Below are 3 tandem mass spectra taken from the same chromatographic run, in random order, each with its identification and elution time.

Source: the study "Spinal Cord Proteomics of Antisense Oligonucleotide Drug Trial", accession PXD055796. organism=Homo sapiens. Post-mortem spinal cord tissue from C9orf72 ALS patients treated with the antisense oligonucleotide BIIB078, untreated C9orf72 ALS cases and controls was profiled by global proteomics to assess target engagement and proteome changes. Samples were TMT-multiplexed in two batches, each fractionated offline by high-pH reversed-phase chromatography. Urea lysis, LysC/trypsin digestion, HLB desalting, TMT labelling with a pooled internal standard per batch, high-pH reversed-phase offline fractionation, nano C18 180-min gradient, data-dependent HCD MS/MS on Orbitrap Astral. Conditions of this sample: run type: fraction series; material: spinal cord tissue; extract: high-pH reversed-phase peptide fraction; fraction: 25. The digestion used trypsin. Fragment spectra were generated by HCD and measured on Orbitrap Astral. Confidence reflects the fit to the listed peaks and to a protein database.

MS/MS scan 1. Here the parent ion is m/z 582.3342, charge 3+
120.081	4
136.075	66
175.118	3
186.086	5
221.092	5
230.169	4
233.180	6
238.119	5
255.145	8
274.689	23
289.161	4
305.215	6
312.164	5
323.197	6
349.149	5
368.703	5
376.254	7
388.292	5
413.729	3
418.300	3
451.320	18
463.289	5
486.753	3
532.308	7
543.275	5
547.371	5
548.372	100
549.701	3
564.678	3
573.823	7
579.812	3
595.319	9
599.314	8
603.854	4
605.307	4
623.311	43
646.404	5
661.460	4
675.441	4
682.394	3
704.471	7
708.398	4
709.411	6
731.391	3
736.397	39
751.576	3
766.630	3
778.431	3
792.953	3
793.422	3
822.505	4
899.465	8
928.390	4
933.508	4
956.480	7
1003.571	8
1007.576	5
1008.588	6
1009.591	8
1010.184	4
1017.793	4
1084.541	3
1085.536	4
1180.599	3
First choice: (tmtpro)-ASC(cam)LYGQLPK(tmtpro)
Match probability: 0.99
Annotated peaks:
m/z 548.372: y2
m/z 136.075: Y immonium
m/z 623.311: b3
m/z 736.397: b4
m/z 274.689: y2^2+
m/z 451.320: y1
m/z 595.319: a3
m/z 1009.591: y6
m/z 899.465: b5
m/z 376.254: b1
m/z 956.480: b6
m/z 305.215: intact tag
m/z 221.092: int. YG
m/z 186.086: int. GQ
m/z 463.289: b2
m/z 349.149: int. YGQ
m/z 661.460: y3
m/z 1085.536: b7 isotope
m/z 708.398: a4
m/z 605.307: b3-H2O
m/z 1084.541: b7
m/z 1180.599: b8-NH3
Elution time: 6.8 minutes

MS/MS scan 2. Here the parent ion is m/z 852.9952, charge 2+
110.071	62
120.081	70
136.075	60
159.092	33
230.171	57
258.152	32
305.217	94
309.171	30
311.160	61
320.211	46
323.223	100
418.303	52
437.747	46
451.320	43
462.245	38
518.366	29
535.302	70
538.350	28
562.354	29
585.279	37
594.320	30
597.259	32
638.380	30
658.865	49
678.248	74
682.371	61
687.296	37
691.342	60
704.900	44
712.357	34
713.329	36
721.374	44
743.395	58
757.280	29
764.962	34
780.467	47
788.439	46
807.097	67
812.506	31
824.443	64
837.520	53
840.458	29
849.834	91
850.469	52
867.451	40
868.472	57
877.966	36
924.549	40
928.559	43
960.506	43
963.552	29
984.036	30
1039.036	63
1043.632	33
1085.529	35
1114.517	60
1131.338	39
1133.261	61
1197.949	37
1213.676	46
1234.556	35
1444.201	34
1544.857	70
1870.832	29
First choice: (tmtpro)-TEFVSLLC(cam)K(tmtpro)
Match probability: 0.99
Annotated peaks:
m/z 535.302: b2
m/z 120.081: F immonium
m/z 682.371: b3
m/z 868.472: b5
m/z 837.520: y4
m/z 850.469: b5-H2O
m/z 451.320: y1
m/z 924.549: y5
m/z 594.320: y2-NH3
m/z 963.552: b6-H2O
Elution time: 11.4 minutes

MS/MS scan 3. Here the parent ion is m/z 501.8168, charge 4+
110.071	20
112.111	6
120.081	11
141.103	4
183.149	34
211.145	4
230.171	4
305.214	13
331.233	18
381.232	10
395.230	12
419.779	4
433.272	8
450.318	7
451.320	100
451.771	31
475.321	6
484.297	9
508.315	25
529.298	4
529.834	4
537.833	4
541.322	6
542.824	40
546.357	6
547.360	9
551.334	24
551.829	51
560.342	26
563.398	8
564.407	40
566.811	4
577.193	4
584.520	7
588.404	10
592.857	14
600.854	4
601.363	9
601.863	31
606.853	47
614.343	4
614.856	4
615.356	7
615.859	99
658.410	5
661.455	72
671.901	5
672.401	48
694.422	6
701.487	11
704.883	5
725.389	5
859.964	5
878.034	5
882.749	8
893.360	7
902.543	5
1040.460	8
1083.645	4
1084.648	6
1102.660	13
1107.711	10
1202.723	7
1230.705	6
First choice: (tmtpro)-RAQEILSQLPIK(tmtpro)
Match probability: 0.99
Annotated peaks:
m/z 451.320: y1
m/z 615.859: b8^2+
m/z 661.455: y3
m/z 551.829: b7^2+
m/z 672.401: b9^2+
m/z 606.853: b8-H2O^2+
m/z 542.824: b7-H2O^2+
m/z 564.407: y2
m/z 183.149: int. LP-CO
m/z 451.771: b5^2+
m/z 508.315: b6^2+
m/z 331.233: y3^2+
m/z 305.214: intact tag
m/z 1102.660: b7
m/z 395.230: b4^2+
m/z 1202.723: a8
m/z 1084.648: b7-H2O
m/z 1230.705: b8
m/z 902.543: b5
m/z 211.145: int. LP
Elution time: 9.2 minutes